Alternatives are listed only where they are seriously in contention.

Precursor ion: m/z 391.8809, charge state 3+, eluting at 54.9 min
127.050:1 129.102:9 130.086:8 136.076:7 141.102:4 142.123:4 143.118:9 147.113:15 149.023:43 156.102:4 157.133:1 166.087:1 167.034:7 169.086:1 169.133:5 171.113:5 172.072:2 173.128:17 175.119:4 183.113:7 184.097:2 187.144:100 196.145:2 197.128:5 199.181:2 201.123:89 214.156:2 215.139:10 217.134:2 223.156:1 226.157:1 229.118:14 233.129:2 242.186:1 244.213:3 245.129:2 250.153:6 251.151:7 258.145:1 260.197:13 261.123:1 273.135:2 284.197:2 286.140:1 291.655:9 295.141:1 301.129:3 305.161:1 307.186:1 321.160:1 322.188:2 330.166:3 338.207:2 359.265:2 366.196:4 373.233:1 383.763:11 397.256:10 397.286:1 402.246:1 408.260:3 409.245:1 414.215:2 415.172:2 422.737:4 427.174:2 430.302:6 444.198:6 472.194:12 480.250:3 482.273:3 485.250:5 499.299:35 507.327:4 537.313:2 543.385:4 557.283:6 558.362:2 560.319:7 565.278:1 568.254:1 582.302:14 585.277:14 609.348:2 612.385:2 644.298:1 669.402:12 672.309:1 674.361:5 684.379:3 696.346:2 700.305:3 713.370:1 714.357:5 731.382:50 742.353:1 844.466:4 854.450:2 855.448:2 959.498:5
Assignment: TLDLGNYHLK
Confidence: high, 99%
Elemental formula: C53H84N14O16 | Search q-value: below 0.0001 | Protein match: Type A flavoprotein, putative (EHI_096710, B1N2F9) | Position in protein: 132-141 | Organism: Entamoeba histolytica | Precursor neutral mass: 1172.621 Da | Order taken from the database: T1-L2
Peaks accounted for:
y1-H2O: 129.102
y1-NH3: 130.086
Imm-Y: 136.076
y1: 147.113
a2: 187.144
b2-H2O: 197.128
b2: 215.139
y2-H2O: 242.186
y2: 260.197
internal-DLG: 286.140
b3: 330.166
y6^2+: 366.196
y3: 397.256
internal-YHL: 414.215
internal-NYH: 415.172
y7^2+: 422.737
internal-GNYH: 472.194
y8^2+: 480.250
y4: 560.319
y5: 674.361
y6-NH3: 714.357
y6: 731.382
y7: 844.466
y8: 959.498

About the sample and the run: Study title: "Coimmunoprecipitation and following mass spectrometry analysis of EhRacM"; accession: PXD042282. The sample was obtained from Entamoeba histolytica HM-1:IMSS. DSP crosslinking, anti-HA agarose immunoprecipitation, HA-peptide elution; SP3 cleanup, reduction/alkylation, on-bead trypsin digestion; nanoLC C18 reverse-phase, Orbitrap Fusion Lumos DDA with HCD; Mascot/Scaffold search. Sample details: strain: HM-1:IMSS; material: trophozoites; genotype: HA-EhRacM overexpression; treatment: DSP crosslinking; medium: BIS medium; extract: anti-HA co-immunoprecipitation eluate. Protein digestion was performed with trypsin. Instrument used: Orbitrap Fusion Lumos.